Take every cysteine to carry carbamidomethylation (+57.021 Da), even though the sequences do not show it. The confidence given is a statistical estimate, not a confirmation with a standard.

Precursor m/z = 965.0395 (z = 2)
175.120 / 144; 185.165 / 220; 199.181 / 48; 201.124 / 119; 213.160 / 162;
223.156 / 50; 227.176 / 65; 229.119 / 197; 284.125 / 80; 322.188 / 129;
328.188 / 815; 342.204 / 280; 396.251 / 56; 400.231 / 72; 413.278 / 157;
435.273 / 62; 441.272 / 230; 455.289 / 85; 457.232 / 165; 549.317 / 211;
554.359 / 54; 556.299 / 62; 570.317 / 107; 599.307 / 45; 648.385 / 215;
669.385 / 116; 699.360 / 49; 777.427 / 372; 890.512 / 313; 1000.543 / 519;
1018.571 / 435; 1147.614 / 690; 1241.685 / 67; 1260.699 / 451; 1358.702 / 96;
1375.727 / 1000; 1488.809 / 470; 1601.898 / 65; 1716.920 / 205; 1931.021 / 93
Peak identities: 175.120 (y1 +R); 322.188 (y2 +F); 435.273 (y3 +I); 549.317 (y4 +N); 648.385 (y5 +V); 777.427 (y6 +E); 890.512 (y7 +I); 1018.571 (y8 +Q); 1147.614 (y9 +E); 1260.699 (y10 +L); 1375.727 (y11 +D); 1488.809 (y12 +L); 1601.898 (y13 +L); 1716.920 (y14 +D); 213.160 (b2 +LV); 328.188 (b3 +D); 441.272 (b4 +L); 554.359 (b5 +L); 669.385 (b6 +D); 1358.702 (y11-NH3); 185.165 (a2); 413.278 (a4); 199.181 (internal LL-CO); 201.124 (internal DL-CO); 227.176 (internal LL); 229.119 (internal DL); 342.204 (internal DLL); 455.289 (internal LLDL); 457.232 (internal DLLD)
Match: LVDLLDLEQIEVNIFR [99%]
Mods: none
Molecular formula: C88H145N21O27
Mass error: +1.3 ppm
Matched intensity: 86%
Backbone bonds with an ion: 14 of 15
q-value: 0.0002
Protein match: Acyl-CoA thioesterase 2 (tesB1, A0ABY3YVN0)
Species: Streptomyces rimosus
Observed mass: 1928.064 Da

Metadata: Species sampled: Streptomyces rimosus subsp. rimosus. Recorded for this sample: material: cells. Cleaved with trypsin. Data acquired on Q Exactive HF. The peak lists were processed by MaxQuant, which moves fragments of known charge to their 1+ m/z.